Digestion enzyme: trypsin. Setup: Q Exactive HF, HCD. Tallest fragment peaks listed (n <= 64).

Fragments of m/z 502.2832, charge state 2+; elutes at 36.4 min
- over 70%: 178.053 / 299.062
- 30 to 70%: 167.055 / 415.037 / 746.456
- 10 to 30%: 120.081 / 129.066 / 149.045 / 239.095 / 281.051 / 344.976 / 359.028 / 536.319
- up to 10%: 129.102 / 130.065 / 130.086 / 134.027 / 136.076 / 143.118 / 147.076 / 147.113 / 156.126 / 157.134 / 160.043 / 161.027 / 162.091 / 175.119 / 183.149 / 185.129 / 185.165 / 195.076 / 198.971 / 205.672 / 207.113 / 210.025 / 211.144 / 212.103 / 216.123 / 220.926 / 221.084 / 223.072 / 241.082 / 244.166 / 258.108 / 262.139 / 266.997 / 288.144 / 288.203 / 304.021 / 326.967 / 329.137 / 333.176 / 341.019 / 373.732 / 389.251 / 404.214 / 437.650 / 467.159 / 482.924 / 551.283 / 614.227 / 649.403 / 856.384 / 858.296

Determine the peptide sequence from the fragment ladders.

Since the precursor at m/z 502.2832 has charge 2+, its neutral mass is 1002.552 Da.

y-ion ladder, read starting at the C-terminus, from H2O plus a proton (19.018):
y1 175.119: +156.101 = R
y2 288.203: +113.084 = L/I
y3 389.251: +101.048 = T
y4 536.319: +147.068 = F
y5 649.403: +113.084 = L/I
y6 746.456: +97.053 = P
Difference between MH+ and the last y ion: 257.10 = tentatively A + W, or C(+57.02) + P, or E + Q, order unknown

From these steps alone: [gap 257.10]PLFTLR. I and L are not distinguished.

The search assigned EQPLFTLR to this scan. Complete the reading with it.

Gap 257.10 -> EQ (257.101)
Its calculated mass is 1002.550 Da, and the precursor gives 1002.552.

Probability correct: 99%
Fragment annotation: 120.081 immonium F, 175.119 y(1), 241.082 b(2)-NH3, 258.108 b(2), 288.203 y(2), 373.732 y(6)++, 389.251 y(3), 536.319 y(4), 649.403 y(5), 746.456 y(6)